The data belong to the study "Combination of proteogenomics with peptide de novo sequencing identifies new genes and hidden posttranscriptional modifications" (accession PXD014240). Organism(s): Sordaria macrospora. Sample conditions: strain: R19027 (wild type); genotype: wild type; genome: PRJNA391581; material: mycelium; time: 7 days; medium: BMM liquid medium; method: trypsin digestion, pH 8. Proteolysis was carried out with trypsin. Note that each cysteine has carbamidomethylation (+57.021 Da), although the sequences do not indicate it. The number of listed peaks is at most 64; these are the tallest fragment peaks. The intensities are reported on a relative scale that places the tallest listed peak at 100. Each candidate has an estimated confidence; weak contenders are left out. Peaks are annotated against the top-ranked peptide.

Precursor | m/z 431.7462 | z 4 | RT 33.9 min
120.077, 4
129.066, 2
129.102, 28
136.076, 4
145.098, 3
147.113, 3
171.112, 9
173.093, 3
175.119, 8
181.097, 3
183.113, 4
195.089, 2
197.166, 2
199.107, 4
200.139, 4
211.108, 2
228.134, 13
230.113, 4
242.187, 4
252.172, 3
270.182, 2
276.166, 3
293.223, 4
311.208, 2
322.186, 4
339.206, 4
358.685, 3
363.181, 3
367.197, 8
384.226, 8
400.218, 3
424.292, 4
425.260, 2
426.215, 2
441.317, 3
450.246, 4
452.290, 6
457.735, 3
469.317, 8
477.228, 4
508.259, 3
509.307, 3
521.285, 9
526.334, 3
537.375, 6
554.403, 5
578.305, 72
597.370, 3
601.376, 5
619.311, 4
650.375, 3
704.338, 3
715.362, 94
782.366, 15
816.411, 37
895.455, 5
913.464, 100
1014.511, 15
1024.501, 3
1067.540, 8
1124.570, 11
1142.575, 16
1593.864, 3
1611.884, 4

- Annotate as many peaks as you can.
  175.119 = y1 +R, 322.186 = y2 +F, 450.246 = y3 +Q, 521.285 = y4 +A, 578.305 = y5 +G, 715.362 = y6 +H, 816.411 = y7 +T, 913.464 = y8 +P, 1014.511 = y9 +T, 1142.575 = y11 +GA, 242.187 = b2 +IK, 469.317 = b4 +LN, 895.455 = y8-H2O, 1067.540 = y10-H2O, 1124.570 = y11-H2O, 1593.864 = y15-NH3, 452.290 = b4-NH3, 311.208 = b6-H2O²⁺, 441.317 = a4, 129.066 = int GA, 145.098 = int AT-CO, 171.112 = int LG, 173.093 = int AT, 181.097 = int TP-H2O, 195.089 = int HG, 199.107 = int TP, 200.139 = int LN-CO, 228.134 = int LN, 230.113 = int GAT

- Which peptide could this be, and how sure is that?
  IKLNLGATPTHGAQFR
Est. probability: 0.99
Not ruled out: none

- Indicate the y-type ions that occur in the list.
  y1, y2, y3, y4, y5, y6, y7, y8, y9 and y11.

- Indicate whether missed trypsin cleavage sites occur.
  1 missed: after K2.

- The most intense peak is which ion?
  It is y8 at m/z 913.464: the last 8 residues (PTHGAQFR), charge 1+.

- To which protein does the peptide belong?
  Coatomer subunit delta (SMACR_01924, A0A8S8ZHH7), residues 316 to 331.